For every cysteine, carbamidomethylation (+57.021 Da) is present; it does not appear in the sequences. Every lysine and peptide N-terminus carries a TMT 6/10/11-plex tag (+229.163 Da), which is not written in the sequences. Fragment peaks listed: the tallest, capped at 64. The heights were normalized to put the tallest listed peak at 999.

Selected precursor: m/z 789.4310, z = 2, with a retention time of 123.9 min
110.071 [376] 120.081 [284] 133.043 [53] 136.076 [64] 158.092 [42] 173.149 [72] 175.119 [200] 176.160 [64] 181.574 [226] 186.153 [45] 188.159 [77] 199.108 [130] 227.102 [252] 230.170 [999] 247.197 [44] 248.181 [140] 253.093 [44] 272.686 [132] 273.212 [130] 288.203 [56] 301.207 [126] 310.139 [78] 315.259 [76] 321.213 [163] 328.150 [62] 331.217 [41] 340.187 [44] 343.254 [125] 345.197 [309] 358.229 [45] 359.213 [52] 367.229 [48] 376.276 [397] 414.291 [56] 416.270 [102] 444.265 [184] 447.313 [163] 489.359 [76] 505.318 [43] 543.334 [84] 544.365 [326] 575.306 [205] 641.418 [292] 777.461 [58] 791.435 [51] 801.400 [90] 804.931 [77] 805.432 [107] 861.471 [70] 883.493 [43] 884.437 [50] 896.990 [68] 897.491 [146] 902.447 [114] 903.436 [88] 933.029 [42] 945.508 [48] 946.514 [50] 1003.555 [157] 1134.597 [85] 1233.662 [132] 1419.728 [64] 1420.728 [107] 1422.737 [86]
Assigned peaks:
- y1 +R, 175.12
- y2 +I, 288.20
- y6, 777.46
- y8 +PE, 1003.56
- y9 +M, 1134.60
- y10 +V, 1233.66
- b1 +D, 345.20
- b2 +V, 444.27
- b3 +M, 575.31
- b5 +PE, 801.40
- b6 +T, 902.45
- y1-NH3, 158.09
- b6-H2O, 884.44
- a2, 416.27
- internal PET-H2O, 310.14
- internal PET, 328.15
- Imm-F, 120.08
- tag ion, 230.17
Putative peptide: DVMPETIFQIR [near certain, 99%]
Modified residues: only the fixed ones
Formula: C68[13C]4H117N16[15N]O20S
Calculated mass: 1576.8486 Da
Error: -0.7 ppm
Matched intensity: 39%
Bonds covered: 7 of 10
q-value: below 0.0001
Protein match: Cadherin-9 (Cdh9, P70407)
Location: 690-700
Species: Mus musculus
Likely also present: ALEATTEHIRQELAVFCSPEPPAK [z=4] - y1 376.28, b2 414.29, y2 447.31, b3 543.33, y3 544.37, y4 641.42, b7 945.51

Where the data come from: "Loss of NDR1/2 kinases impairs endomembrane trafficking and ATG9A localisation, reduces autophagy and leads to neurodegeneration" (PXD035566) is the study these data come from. The sample was obtained from Mus musculus. Experimental condition: strain: C57BL/6J background; material: hippocampus; time: postnatal day 20; extract: total proteome (phospho-enrichment flow-through), high-pH reversed-phase fraction; tmt mix: 5 control and 5 Ndr1/2 double knockout hippocampi; fraction: high-pH fraction 4. Peptides were generated by digestion with trypsin. The instrument was Orbitrap Eclipse, and the fragmentation method was HCD.